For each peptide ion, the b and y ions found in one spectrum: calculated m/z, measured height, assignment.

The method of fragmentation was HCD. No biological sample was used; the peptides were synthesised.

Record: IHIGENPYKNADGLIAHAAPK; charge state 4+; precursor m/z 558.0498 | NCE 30
147.113	10	y1
244.166	37	y2
251.150	100	b2
262.153	18	y5^2
297.672	21	y6^2
315.203	11	y3
332.674	2	b6^2
354.214	20	y7^2
364.234	24	b3
381.201	2	b7^2
386.240	18	y4
393.216	1	y12^3
410.756	2	y8^2
435.914	2	y13^3
439.266	8	y9^2
496.780	5	y10^2
522.619	10	y15^3
523.299	36	y5
526.780	2	b9^2
532.298	5	y11^2
550.298	7	b5
560.634	5	y16^3
589.320	14	y12^2
594.336	70	y6
615.320	5	b17^3
619.320	6	b11^2
622.655	19	y18^3
638.999	9	b18^3
653.367	21	y13^2
660.350	41	y19^3
662.678	15	b19^3
664.341	35	b6
676.833	5	b12^2
705.344	37	b13^2
706.036	6	y20^3
707.420	38	y7
761.886	34	b14^2
783.425	20	y15^2
818.428	4	b15^2
840.447	5	y16^2
853.947	6	b16^2
877.525	6	y9
924.457	13	b8
933.479	11	y18^2
992.552	9	y10
1052.552	2	b9
1063.589	3	y11

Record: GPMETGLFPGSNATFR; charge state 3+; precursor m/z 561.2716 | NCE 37
155.081	37	b2
175.119	36	y1
322.187	10	y2
423.235	23	y3
425.214	53	y8^2
494.272	26	y4
608.315	28	y5
686.318	21	b7
695.347	36	y6
752.369	95	y7
833.386	8	b8
849.421	100	y8

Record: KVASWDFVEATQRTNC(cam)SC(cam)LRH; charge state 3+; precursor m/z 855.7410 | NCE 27
156.077	32	y1
228.171	14	b2
299.208	10	b3
386.240	5	b4
687.346	8	b6
752.349	13	y12^2
816.870	14	y13^2
866.404	15	y14^2
939.939	26	y15^2
997.452	31	y16^2
1090.492	18	y17^2
1134.008	36	y18^2
1169.526	100	y19^2
1205.573	7	b20^2
1219.060	36	y20^2

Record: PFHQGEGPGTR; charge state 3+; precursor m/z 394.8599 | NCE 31
175.119	18	y1
191.597	8	b3^2
215.624	83	y4^2
244.135	17	y5^2
255.627	22	b4^2
276.167	8	y2
284.137	23	b5^2
333.188	95	y3
348.659	19	b6^2
377.169	9	b7^2
382.187	41	b3
430.241	81	y4
469.726	18	y9^2
487.262	100	y5
543.260	10	y10^2
567.267	11	b5
616.305	14	y6
673.326	38	y7
696.310	4	b6
753.331	9	b7
801.385	19	y8

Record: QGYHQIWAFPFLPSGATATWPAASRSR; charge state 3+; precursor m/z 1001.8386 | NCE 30
175.119	26	y1
372.709	4	y7^2
486.210	6	b4
551.791	4	y10^2
666.344	5	y13^2
744.411	17	y7
758.387	42	y15^2
814.929	4	y16^2
888.463	5	y17^2
913.432	5	b7
936.989	87	y18^2
984.469	22	b8
1010.524	50	y19^2
1046.042	57	y20^2
1130.552	21	b20^2
1131.537	8	b9
1139.082	100	y21^2
1214.597	18	b22^2
1259.653	26	y23^2

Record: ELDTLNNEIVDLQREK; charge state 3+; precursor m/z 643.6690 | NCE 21
243.134	7	b2
358.161	1	b3
394.717	1	y6^2
444.251	1	y7^2
459.209	1	b4
500.793	2	y8^2
565.314	2	y9^2
572.293	2	b5
622.336	11	y10^2
673.399	1	y5
679.357	100	y11^2
735.899	64	y12^2
786.423	31	y13^2
788.426	1	y6
843.936	69	y14^2
887.495	1	y7
900.479	2	y15^2

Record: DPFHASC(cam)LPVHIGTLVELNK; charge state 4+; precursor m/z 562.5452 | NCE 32
147.113	77	y1
213.087	7	b2
261.156	64	y2
301.679	11	y5^2
328.145	10	b6^2
374.240	44	y3
408.161	15	b7^2
464.703	7	b8^2
497.214	16	b4
503.282	100	y4
568.251	18	b5
602.351	59	y5
631.293	35	b11^2
655.283	17	b6
660.388	84	y12^2
687.835	14	b12^2
715.435	14	y6
716.346	19	b13^2
766.869	42	b14^2
815.314	37	b7
823.411	19	b15^2
873.504	62	y8
928.398	12	b8
986.588	27	y9
1124.519	7	b10

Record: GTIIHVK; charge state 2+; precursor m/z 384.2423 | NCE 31
147.113	30	y1
159.076	32	b2
246.181	24	y2
272.160	2	b3
305.208	22	y5^2
355.732	11	y6^2
383.240	64	y3
496.324	100	y4
522.303	5	b5
609.408	69	y5

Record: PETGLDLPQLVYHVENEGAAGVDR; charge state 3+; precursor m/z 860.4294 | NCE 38
175.119	72	y1
227.103	100	b2
290.146	8	y2
328.150	19	b3
385.172	16	b4
517.273	10	y5
613.283	23	b6
645.331	36	y7
726.367	9	b7
774.374	15	y8
888.417	38	y9
927.461	15	y17^2
951.478	13	b9
1017.460	42	y10
1116.528	50	y11
1253.587	40	y12
1416.650	38	y13
1515.719	13	y14

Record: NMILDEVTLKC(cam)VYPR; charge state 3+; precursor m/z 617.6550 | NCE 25
175.119	10	y1
246.091	28	b2
272.172	4	y2
359.175	20	b3
435.235	3	y3
468.260	2	y7^2
518.784	3	y8^2
534.303	1	y4
632.840	10	y10^2
690.353	35	y11^2
694.334	7	y5
746.895	100	y12^2
803.437	96	y13^2
815.397	1	b7
822.429	4	y6
868.957	3	y14^2
935.513	3	y7
1036.561	6	y8

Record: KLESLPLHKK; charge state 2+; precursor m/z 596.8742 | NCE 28
147.113	19	y1
242.186	23	b2
275.208	35	y2
371.229	17	b3
412.267	20	y3
458.261	6	b4
459.774	7	b8^2
523.821	86	b9^2
525.351	6	y4
532.827	37	y9^2
571.345	27	b5
622.404	71	y5
735.488	13	y6
781.482	13	b7
822.520	48	y7
918.541	42	b8
951.562	100	y8
1046.636	15	b9
1064.646	88	y9

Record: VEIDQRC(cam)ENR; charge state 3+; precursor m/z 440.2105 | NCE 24
175.119	1	y1
229.118	19	b2
289.162	3	y2
342.202	1	b3
367.672	1	y5^2
371.198	1	b6^2
418.204	1	y3
431.701	37	y6^2
457.229	1	b4
489.215	16	y7^2
545.757	100	y8^2
578.235	1	y4
610.278	68	y9^2